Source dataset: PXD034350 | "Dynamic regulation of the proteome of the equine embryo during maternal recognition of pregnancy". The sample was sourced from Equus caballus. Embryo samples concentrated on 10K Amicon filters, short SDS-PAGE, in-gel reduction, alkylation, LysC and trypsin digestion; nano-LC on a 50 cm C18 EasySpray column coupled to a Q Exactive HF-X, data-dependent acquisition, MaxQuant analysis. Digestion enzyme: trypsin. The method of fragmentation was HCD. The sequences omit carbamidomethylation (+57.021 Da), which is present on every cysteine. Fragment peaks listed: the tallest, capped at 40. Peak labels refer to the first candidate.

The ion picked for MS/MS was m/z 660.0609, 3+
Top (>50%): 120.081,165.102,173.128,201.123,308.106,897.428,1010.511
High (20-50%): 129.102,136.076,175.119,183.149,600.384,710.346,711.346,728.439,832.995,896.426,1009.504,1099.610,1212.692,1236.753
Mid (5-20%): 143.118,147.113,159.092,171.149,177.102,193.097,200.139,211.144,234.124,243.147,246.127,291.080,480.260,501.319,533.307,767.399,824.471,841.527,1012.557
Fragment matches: a2+ = 173.13 | y1+ = 175.12 | b2+ = 201.12 | y4+ = 501.32 | y5+ = 600.38 | y6+ = 728.44 | y14-NH3++ = 824.47 | y14++ = 833.00 | y7+ = 841.53 | y9+ = 1099.61 | y10+ = 1212.69
Best match: TVIPINKLEELQVNLVR
How sure: 0.99
Mods: none
Elemental formula: C89H156N24O26
Monoisotopic mass: 1977.1623 Da
Intensity explained: 29%
Backbone bonds with an ion: 9 of 16
Source protein: Histidine ammonia-lyase (HAL, A0A3Q2GU92)
Organism: Equus caballus
Measured neutral mass: 1977.161 Da
Apparently also in the isolation window: FCIWTESAFR, 2+, precursor 658.81. Ions: b2+ = 308.11 | y4+ = 480.26 | y6+ = 710.35 | y7+ = 896.43 | y8+ = 1009.50